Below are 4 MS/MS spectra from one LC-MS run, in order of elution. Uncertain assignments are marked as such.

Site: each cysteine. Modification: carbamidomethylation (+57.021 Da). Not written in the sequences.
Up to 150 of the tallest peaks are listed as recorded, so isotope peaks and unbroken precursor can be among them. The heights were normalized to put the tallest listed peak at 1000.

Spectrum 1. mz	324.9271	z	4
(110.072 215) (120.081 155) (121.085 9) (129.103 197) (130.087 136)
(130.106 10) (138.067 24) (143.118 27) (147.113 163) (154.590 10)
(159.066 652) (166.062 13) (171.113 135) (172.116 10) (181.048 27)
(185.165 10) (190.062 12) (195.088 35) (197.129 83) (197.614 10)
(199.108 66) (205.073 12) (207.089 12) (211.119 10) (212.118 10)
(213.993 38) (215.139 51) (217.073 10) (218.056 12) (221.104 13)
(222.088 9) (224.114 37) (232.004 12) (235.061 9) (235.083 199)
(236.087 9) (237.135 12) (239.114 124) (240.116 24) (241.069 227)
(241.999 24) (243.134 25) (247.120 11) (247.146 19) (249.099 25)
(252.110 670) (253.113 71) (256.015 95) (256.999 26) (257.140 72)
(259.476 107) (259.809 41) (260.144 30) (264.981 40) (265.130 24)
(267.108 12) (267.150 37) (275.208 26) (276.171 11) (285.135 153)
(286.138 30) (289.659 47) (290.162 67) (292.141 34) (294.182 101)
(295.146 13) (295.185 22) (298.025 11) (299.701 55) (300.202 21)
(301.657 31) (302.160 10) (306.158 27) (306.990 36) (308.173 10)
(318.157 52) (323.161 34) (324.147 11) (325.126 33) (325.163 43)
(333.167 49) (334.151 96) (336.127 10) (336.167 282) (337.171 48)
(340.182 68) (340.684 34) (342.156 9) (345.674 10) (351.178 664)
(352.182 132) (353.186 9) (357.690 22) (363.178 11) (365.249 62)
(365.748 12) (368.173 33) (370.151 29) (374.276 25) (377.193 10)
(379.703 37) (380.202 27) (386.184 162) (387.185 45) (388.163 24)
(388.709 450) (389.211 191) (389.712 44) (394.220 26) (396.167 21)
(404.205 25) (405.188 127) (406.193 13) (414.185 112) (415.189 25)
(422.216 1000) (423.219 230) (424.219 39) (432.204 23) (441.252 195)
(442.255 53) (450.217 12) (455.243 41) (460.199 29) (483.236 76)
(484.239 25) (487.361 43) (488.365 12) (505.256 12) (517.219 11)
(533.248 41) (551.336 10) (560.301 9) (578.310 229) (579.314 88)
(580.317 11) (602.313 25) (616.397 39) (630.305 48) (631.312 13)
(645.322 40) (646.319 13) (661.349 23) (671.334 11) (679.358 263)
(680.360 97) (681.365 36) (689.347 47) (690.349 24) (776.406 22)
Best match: NHVAVPTHFFK
Reliability: 99%
Alternative assignments: nothing close
Molecular formula: C62H89N17O14
Calculated mass: 1295.6775 Da
Error: +1.4 ppm
Protein's organism: Homo sapiens
Residues whose order the peaks leave open: N1-H2
Interpreted peaks: 422.22 b4; 252.11 b2; 351.18 b3; 388.71 y6^2; 336.17 int(PTH); 679.36 y5; 423.22 b4 13C; 578.31 y4; 110.07 imm H; 235.08 b2-17; 129.10 y1-18; 441.25 y3; 389.21 y6^2 13C; 147.11 y1; 386.18 int(THF); 120.08 imm F; 285.14 int(HF); 130.09 y1-17; 171.11 int(VA); 352.18 b3 13C; 405.19 b4-17; 239.11 int(TH); 259.48 y6^3; 294.18 y2; 680.36 y5 13C; 334.15 b3-17; 579.31 y4 13C; 197.13 int(VP); 483.24 int(PTHF); 257.14 int(HF-28); 253.11 b2 13C; 340.18 y5^2; 199.11 int(PT); 442.26 y3 13C; 318.16 int(PTH-18); 333.17 b3-18; 630.31 int(PTHFF); 337.17 int(PTH) 13C; 289.66 y4^2; 387.19 int(THF) 13C; 389.71 y6^2 13C2; 259.81 y6^3 13C; 533.25 int(THFF); 424.22 b4 13C2; 267.15 int(FF-28); 224.11 a2; 379.70 y6-18^2; 681.37 y5 13C2; 340.68 y5^2 13C; 368.17 int(THF-18); 286.14 int(HF) 13C; 260.14 y6^3 13C2; 143.12 int(VA-28); 380.20 y6-18^2 13C; 394.22 a4; 404.21 b4-18; 484.24 int(PTHF) 13C; 240.12 int(TH) 13C; 432.20 int(HFF); 661.35 y5-18; 776.41 y6; 295.19 y2 13C; 295.15 int(FF); 406.19 b4-17 13C; 221.10 int(TH-18); 631.31 int(PTHFF) 13C; 237.14 int(HV); 580.32 y4 13C2; 276.17 y2-18; 130.11 y1-18 13C; 211.12 int(TH-28); 172.12 int(VA) 13C; 308.17 int(HVA); 353.19 b3 13C2; 236.09 b2-17 13C; 560.30 y4-18; 121.09 imm F 13C

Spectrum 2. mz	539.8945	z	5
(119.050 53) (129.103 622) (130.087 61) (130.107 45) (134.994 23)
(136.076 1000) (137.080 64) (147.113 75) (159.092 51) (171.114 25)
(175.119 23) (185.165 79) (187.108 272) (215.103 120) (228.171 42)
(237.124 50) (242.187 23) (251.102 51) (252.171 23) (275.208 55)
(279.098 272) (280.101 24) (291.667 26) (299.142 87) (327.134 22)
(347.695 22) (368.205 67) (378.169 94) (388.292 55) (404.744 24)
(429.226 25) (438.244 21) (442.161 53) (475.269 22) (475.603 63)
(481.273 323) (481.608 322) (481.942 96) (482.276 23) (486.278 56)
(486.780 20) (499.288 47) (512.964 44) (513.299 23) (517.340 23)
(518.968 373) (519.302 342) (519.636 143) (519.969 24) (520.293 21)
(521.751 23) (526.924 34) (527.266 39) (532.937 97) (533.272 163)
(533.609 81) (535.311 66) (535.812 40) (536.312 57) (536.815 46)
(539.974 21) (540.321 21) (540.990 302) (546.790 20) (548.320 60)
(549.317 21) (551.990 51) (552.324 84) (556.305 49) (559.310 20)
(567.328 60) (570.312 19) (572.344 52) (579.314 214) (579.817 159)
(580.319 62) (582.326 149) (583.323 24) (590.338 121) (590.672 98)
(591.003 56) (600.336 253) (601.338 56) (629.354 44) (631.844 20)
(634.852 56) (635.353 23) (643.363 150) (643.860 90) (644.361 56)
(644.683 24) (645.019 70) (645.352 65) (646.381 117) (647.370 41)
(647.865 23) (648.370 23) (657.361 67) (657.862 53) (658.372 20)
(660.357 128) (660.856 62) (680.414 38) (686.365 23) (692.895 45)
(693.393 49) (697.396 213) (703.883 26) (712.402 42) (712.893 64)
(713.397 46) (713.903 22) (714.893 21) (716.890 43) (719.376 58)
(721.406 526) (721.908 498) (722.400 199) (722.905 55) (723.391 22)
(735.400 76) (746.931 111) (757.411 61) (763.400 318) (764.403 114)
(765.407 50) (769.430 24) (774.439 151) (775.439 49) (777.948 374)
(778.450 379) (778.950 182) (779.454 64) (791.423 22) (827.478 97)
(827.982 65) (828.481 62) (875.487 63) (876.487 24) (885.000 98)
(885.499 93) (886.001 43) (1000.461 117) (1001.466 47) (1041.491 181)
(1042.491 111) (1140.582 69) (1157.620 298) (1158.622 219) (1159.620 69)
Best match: [+42.0106]-VKETTYYDVLGVKPNATQEELKK
Reliability: 90%
Alternative assignments: nothing close
Molecular formula: C121H195N29O40
Calculated mass: 2694.4116 Da
Error: +9.1 ppm
Protein's organism: Homo sapiens
Residues whose order the peaks leave open: V1-Y6, P14-A16
Interpreted peaks: 136.08 imm Y; 129.10 y1-18; 721.41 y13^2; 721.91 y13^2 13C; 778.45 y14^2 13C; 777.95 y14^2; 518.97 y14^3; 519.30 y14^3 13C; 481.27 y13^3; 481.61 y13^3 13C; 1157.62 y10; 279.10 int(YD); 187.11 int(DV-28); 1158.62 y10 13C; 579.31 y10^2; 778.95 y14^2 13C2; 579.82 y10^2 13C; 774.44 y6; 643.36 y11^2; 519.64 y14^3 13C2; 590.34 y16^3; 215.10 int(DV); 646.38 y5; 885.00 y16^2; 590.67 y16^3 13C; 827.48 y15^2; 481.94 y13^3 13C2; 378.17 int(YDV); 885.50 y16^2 13C; 643.86 y11^2 13C; 299.14 int(YY-28); 552.32 y15^3 13C; 147.11 y1; 1159.62 y10 13C2; 1140.58 y10-17; 827.98 y15^2 13C; 779.45 y14^2 13C3; 137.08 imm Y 13C; 712.89 y13-17^2; 875.49 y7; 828.48 y15^2 13C2; 580.32 y10^2 13C2; 130.09 y1-17; 757.41 y6-17; 634.85 y11-17^2; 591.00 y16^3 13C2; 644.36 y11^2 13C2; 388.29 y3; 275.21 y2; 442.16 int(YYD); 251.10 int(YD-28); 551.99 y15^3; 775.44 y6 13C; 693.39 y12^2 13C; 713.40 y13-17^2 13C; 692.90 y12^2; 130.11 y1-18 13C; 629.35 y5-17; 886.00 y16^2 13C2; 712.40 y13-18^2; 228.17 int(VK); 171.11 int(LG); 644.68 y17^3; 769.43 y14-17^2; 876.49 y7 13C; 519.97 y14^3 13C3; 280.10 int(YD) 13C; 635.35 y11-17^2 13C; 517.34 y4; 482.28 y13^3 13C3; 242.19 a2; 252.17 b2-18; 327.13 int(YY); 713.90 y13-17^2 13C2; 438.24 y7^2; 570.31 y10-18^2

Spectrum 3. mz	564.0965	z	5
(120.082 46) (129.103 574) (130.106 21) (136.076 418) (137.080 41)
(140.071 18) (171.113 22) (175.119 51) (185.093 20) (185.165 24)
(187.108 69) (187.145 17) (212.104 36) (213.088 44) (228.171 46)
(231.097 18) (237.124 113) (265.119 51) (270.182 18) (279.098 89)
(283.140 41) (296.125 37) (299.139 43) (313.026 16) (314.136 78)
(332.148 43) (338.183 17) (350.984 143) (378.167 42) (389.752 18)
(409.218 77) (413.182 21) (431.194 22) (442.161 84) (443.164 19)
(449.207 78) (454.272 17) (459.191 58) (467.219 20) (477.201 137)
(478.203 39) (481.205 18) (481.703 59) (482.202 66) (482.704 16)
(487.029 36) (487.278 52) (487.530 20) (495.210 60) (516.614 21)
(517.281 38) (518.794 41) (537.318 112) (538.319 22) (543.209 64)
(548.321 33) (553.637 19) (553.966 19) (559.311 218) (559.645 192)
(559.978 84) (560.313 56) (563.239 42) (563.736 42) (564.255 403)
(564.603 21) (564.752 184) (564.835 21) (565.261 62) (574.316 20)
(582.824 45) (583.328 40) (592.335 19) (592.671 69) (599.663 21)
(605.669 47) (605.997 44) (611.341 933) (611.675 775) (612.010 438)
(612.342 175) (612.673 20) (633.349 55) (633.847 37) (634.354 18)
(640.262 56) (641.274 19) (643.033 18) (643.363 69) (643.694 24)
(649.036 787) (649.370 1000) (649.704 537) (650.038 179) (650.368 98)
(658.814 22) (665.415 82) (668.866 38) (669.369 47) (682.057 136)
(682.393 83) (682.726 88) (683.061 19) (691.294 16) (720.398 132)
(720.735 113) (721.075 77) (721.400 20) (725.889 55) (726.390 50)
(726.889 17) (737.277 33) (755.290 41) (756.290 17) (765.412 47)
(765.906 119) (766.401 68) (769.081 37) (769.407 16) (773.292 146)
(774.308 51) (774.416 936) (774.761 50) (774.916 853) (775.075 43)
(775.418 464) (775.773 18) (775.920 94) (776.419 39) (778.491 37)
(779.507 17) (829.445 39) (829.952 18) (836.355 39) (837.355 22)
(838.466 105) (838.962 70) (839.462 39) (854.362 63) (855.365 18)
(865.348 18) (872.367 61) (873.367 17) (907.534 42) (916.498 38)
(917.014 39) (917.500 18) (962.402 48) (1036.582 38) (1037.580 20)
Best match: ETTYYDVLGVKPNATQEELKKAYR
Reliability: 99%
Alternative assignments: nothing close
Molecular formula: C126H198N32O41
Calculated mass: 2815.4392 Da
Error: +2.4 ppm
Protein's organism: Homo sapiens
Residues whose order the peaks leave open: E1-T2
Interpreted peaks: 649.37 y17^3 13C; 774.42 y13^2; 611.34 y16^3; 774.92 y13^2 13C; 649.04 y17^3; 611.68 y16^3 13C; 649.70 y17^3 13C2; 775.42 y13^2 13C2; 612.01 y16^3 13C2; 136.08 imm Y; 559.31 y14^3; 559.65 y14^3 13C; 650.04 y17^3 13C3; 612.34 y16^3 13C3; 773.29 b6; 477.20 b4-18; 682.06 y18^3; 720.40 y19^3; 765.91 y13-17^2; 237.12 int(TY-28); 720.74 y19^3 13C; 537.32 y4; 838.47 y14^2; 775.92 y13^2 13C3; 279.10 int(YD); 682.73 y18^3 13C2; 442.16 int(YYD); 559.98 y14^3 13C2; 682.39 y18^3 13C; 665.42 y5; 314.14 b3-18; 409.22 y3; 721.08 y19^3 13C2; 838.96 y14^2 13C; 766.40 y13-17^2 13C; 543.21 int(TYYD); 854.36 b7-18; 872.37 b7; 495.21 b4; 560.31 y14^3 13C3; 640.26 b5-18; 725.89 y12^2; 633.35 y10^2; 265.12 int(TY); 175.12 y1; 726.39 y12^2 13C; 774.76 y20^3; 765.41 y13-18^2; 669.37 y11^2 13C; 228.17 int(VK); 582.82 y9^2; 213.09 b2-18; 332.15 b3; 907.53 y7; 378.17 int(YDV); 283.14 int(PNA); 755.29 b6-18; 518.79 y8^2; 137.08 imm Y 13C; 583.33 y9^2 13C; 839.46 y14^2 13C2; 829.45 y14-18^2; 478.20 b4-18 13C; 916.50 y16^2; 668.87 y11^2; 1036.58 y8; 778.49 y6; 633.85 y10^2 13C; 212.10 int(PN); 538.32 y4 13C; 171.11 int(LG); 516.61 y13^3; 574.32 y9-17^2; 1037.58 y8 13C; 443.16 int(YYD) 13C; 683.06 y18^3 13C3; 592.34 y15^3; 634.35 y10^2 13C2; 270.18 int(VLG); 389.75 y6^2; 231.10 b2; 855.37 b7-18 13C; 829.95 y14-18^2 13C; 338.18 y2; 873.37 b7 13C; 454.27 y7^2; 726.89 y12^2 13C2; 756.29 b6-18 13C

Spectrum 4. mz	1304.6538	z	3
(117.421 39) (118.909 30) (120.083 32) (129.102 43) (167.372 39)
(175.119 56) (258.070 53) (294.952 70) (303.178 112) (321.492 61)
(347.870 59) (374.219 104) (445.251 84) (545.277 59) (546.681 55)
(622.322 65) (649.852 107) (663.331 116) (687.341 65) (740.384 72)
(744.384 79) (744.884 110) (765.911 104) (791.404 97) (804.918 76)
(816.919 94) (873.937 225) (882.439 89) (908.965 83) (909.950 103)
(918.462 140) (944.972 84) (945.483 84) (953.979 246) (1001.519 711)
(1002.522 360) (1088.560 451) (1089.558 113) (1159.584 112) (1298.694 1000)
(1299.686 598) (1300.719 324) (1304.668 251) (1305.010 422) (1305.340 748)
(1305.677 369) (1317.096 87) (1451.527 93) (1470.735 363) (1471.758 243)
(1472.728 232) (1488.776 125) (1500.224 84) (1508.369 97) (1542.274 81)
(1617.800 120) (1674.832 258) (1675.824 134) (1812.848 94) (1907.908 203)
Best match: QTIAHQQQQLTNLQMAAVTMGFGDPLSPLQSMAAQR selected as M+1
Reliability: 75%
Alternative assignments: nothing close
Interpreted peaks: 1298.69 y12; 1001.52 y9; 1299.69 y12 13C; 1088.56 y10; 1470.74 y14; 1002.52 y9 13C; 1674.83 y16; 953.98 y18^2; 873.94 b15-17^2; 918.46 b8-17; 1675.82 y16 13C; 1617.80 y15; 663.33 y6; 1089.56 y10 13C; 303.18 y2; 1159.58 b10-17; 744.88 b13-17^2 13C; 649.85 y12^2; 374.22 y3; 816.92 b14^2; 882.44 b15^2; 944.97 b17-17^2; 445.25 y4; 908.97 b16-18^2; 744.38 b13-17^2; 687.34 b12-18^2; 175.12 y1; 120.08 imm F

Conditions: The material is from Homo sapiens. Protease used: trypsin. Acquired with HCD fragmentation.